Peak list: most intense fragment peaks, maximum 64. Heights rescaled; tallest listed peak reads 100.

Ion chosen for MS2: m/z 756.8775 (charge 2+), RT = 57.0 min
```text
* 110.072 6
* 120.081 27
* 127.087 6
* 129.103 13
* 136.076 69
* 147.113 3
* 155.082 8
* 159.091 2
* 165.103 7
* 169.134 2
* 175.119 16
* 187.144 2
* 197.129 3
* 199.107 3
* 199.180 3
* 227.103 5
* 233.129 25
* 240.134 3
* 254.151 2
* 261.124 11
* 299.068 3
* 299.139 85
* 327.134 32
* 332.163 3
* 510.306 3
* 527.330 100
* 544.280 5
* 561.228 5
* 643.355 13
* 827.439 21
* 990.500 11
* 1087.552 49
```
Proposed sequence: YYVPYANDPAAIR, 99%
Modified residues: none
Elemental formula: C71H101N17O20
Theoretical neutral mass: 1511.7409 Da
Precursor error: -0.3 ppm
Order taken from the database: A6-D8, P9-I12
Fragment assignments:
y5	527.330
a2	299.139
Y immonium	136.076
y10	1087.552
b2	327.134
internal PY-28	233.129
y8	827.439
y1	175.119
y9	990.500
internal PY	261.124
internal PYAND	561.228
y10(2+)	544.280
internal PAA	240.134
internal PYA	332.163
y5-17	510.306
internal VP	197.129
internal VP-28	169.134

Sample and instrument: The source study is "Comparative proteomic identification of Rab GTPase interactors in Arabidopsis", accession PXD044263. The sample was obtained from Arabidopsis thaliana. Digestion was done with trypsin. Acquisition instrument: Q Exactive.